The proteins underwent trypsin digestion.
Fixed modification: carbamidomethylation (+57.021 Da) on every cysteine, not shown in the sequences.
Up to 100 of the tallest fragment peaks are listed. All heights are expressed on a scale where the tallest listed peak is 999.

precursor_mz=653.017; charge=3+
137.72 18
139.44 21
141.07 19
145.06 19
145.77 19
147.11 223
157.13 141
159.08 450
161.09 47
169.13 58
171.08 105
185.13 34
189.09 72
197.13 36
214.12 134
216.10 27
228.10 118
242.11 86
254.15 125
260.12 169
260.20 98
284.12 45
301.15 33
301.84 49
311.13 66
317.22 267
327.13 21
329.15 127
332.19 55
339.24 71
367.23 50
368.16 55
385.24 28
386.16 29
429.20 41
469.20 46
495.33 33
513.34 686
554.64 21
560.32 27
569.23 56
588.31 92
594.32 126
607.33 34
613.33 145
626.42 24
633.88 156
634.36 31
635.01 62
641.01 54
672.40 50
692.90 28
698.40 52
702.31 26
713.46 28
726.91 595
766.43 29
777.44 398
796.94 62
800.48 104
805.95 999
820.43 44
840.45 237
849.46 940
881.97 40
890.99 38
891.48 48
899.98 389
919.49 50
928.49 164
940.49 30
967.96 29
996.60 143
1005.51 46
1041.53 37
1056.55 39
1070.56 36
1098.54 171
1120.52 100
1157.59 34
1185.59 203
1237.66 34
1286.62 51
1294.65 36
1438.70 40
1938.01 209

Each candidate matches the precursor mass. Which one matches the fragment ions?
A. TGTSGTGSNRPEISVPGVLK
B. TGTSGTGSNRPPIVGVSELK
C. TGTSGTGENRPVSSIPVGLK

Answer C: TGTSGTGENRPVSSIPVGLK.

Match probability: 99%
Fragment annotation: y1 (147.11) | y2 (260.20) | y3 (317.22) | y5 (513.34) | y6 (626.42) | y7 (713.46) | y8 (800.48) | y10 (996.60) | y12²⁺ (633.88) | y13²⁺ (698.40) | y14²⁺ (726.91) | y15²⁺ (777.44) | y16²⁺ (805.95) | y17²⁺ (849.46) | y18²⁺ (899.98) | y19²⁺ (928.49) | b2 (159.08) | b3 (260.12) | y16-H2O²⁺ (796.94) | y17-H2O²⁺ (840.45) | y18-NH3²⁺ (891.48) | y19-H2O²⁺ (919.49) | b2-H2O (141.07) | b3-H2O (242.11) | b4-H2O (329.15) | b5-H2O (386.16) | internal SG (145.06) | internal TS-CO (161.09) | internal PV-CO (169.13) | internal TS-H2O (171.08) | internal TS (189.09) | internal PV (197.13) | internal GTG (216.10) | internal PVG (254.15) | internal IPVG (367.23)